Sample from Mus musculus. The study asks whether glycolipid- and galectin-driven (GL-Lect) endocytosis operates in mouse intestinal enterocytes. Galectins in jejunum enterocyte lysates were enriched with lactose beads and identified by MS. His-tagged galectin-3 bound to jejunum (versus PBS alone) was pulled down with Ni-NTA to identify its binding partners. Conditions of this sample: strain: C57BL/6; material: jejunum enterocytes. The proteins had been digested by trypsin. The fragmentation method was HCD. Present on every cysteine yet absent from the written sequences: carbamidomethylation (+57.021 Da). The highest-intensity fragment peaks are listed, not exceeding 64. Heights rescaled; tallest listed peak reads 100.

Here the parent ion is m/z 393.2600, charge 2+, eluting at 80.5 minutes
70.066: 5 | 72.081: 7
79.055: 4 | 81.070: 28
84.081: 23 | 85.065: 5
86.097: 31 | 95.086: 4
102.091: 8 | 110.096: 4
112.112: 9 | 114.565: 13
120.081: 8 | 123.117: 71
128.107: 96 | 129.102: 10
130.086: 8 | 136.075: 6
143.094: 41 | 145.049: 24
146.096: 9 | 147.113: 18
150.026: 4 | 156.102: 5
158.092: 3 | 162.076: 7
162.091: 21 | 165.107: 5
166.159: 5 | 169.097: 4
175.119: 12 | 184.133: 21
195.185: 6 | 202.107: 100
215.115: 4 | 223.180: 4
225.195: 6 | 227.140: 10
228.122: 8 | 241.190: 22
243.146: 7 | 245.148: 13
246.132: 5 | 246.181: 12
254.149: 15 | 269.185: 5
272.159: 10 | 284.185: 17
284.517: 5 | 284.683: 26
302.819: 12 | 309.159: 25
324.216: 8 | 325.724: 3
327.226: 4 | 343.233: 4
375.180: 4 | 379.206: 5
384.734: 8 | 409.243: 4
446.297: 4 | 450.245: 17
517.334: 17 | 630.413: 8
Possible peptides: {"[Acetyl]-LLASLVK": "75%", "something unlisted": "25%"}
Precursor neutral mass: 784.505 Da
Marked peaks: 128.107 (a1); 86.097 (L/I immonium); 84.081 (K-NH3 immonium); 241.190 (a2); 147.113 (y1); 517.334 (y5); 254.149 (LAS-H2O internal); 246.181 (y2); 129.102 (y1-H2O); 272.159 (LAS internal); 630.413 (y6); 130.086 (y1-NH3); 72.081 (V immonium); 269.185 (b2); 156.102 (b1); 446.297 (y4); 409.243 (b4-H2O)